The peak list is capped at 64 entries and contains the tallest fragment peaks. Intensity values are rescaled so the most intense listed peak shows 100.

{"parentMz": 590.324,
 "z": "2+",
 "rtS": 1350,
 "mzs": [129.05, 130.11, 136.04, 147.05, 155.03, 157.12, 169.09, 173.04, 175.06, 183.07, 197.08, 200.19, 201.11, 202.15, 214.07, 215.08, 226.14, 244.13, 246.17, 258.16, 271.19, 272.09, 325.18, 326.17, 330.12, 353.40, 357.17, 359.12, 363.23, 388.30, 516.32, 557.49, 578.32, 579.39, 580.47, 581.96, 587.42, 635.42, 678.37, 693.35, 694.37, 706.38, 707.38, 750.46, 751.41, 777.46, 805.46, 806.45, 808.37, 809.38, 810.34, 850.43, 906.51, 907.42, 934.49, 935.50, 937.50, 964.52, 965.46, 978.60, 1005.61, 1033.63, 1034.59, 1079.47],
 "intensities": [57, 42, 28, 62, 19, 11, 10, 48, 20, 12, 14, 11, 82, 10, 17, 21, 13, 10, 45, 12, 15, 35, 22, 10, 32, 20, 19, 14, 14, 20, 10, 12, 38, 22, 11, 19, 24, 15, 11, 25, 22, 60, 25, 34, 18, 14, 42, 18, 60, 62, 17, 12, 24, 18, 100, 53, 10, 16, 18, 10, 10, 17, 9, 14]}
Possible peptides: {"RSDLYAVEVK": 0.99}
Theoretical neutral mass: 1178.6295 Da | Bond coverage: 7 of 9 | Precursor neutral mass: 1178.633 Da | Order not fixed by the main ion series: R1-S2, L4-Y5
Peak identities:
  934.49 b8
  147.05 y1
  706.38 b6
  129.05 a1 or y1-H2O
  935.50 b8+i
  246.17 y2
  805.46 b7
  136.04 immonium Y
  707.38 b6+i
  906.51 a8
  806.45 b7+i
  1033.63 b9
  635.42 b5
  777.46 a7
  359.12 b3
  226.14 b2-H2O
  678.37 a6
  244.13 b2
  1034.59 b9+i

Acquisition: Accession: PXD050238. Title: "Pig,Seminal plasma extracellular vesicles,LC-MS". Sample species: Sus scrofa domesticus. Sample conditions: strain: Yorkshire; material: seminal plasma extracellular vesicles; extract: ultracentrifugation-isolated vesicles, urea lysis, FASP trypsin digest. Protein digestion was performed with trypsin. The fragmentation method was HCD, and the measurements were made on Orbitrap Fusion. Fragment tolerance: 0.5 m/z.